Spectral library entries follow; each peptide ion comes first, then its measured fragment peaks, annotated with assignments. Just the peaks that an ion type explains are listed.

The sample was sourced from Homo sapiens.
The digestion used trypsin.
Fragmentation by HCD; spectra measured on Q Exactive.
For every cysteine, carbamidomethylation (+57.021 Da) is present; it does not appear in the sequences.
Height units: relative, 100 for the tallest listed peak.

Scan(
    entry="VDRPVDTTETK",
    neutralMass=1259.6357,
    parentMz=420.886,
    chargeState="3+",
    peak_list=[(102.055,12,"Imm-E"),(129.102,47,"y1-18"),(130.086,30,"y1-17"),(147.113,44,"y1"),(187.107,11,"a2"),(230.150,18,"y2-18"),(231.098,7,"internal TE"),(248.160,77,"y2"),(272.135,13,"internal DR"),(312.155,7,"internal PVD"),(359.192,23,"y3-18"),(371.203,18,"b3"),(377.203,10,"y3"),(440.261,18,"a4"),(468.256,25,"b4"),(478.251,28,"y4"),(514.771,10,"y9-18^2+"),(523.777,44,"y9^2+"),(539.329,7,"a5"),(567.324,10,"b5"),(572.285,28,"y10-18^2+"),(579.297,29,"y5"),(581.290,100,"y10^2+"),(682.350,35,"b6"),(694.324,22,"y6"),(890.443,12,"y8")]
)
Estimated probability: 99%